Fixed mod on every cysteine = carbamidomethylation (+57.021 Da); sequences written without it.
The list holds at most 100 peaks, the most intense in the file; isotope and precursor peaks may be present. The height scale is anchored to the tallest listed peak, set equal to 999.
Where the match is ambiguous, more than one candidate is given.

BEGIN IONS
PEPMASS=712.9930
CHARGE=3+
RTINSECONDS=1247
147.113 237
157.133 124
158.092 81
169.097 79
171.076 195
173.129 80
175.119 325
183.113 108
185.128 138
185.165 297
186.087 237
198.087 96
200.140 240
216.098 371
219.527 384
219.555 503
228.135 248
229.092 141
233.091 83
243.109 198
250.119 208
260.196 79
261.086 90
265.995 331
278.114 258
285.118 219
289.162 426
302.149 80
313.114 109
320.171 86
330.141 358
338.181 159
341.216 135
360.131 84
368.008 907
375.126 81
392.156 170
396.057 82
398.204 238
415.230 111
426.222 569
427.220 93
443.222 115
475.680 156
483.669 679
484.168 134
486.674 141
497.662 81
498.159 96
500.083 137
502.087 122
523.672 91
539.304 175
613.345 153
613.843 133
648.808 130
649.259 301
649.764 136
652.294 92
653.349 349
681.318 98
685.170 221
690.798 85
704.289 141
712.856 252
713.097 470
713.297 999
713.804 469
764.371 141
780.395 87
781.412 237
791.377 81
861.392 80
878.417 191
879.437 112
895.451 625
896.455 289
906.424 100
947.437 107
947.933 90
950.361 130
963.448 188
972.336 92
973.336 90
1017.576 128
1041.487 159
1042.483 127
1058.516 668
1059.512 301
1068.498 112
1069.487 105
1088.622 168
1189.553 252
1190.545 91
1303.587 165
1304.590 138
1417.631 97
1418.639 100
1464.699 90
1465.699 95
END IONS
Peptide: SGANINYNNMYNQNIHNR
Assignment confidence: almost certain
Error: +0.8 ppm
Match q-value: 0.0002
Source protein: Uncharacterized protein (PF3D7_0611800, C6KSW2)
Protein positions: 1574-1591
Organism: Plasmodium falciparum
Peak labels: y1 (175.119) | y2 (289.162) | y3 (426.222) | y4 (539.304) | y5 (653.349) | y6 (781.412) | y7 (895.451) | y8 (1058.516) | y9 (1189.553) | y10 (1303.587) | y10 2+ (652.294) | y11 (1417.631) | b3 (216.098) | b4 (330.141) | b5 (443.222) | y1-NH3 (158.092) | y6-NH3 (764.371) | y7-NH3 (878.417) | y8-NH3 (1041.487) | b3-H2O (198.087) | b4-NH3 (313.114) | a4 (302.149) | a5 (415.230) | int(GAN) (243.109) | int(NNM) (360.131) | int(NYN) (392.156) | y7 13C (896.455) | y8-NH3 13C (1042.483) | y8 13C (1059.512) | y10 13C (1304.590) | y11 13C (1418.639)

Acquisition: The sample was taken from Plasmodium falciparum 3D7. Sample conditions: genotype: episomal PfRbx1-myc expression; treatment: Myc-Trap immunoprecipitation; extract: anti-Myc immunoprecipitate eluate. Cleaved with trypsin. Fragmentation: HCD; instrument: Q Exactive HF.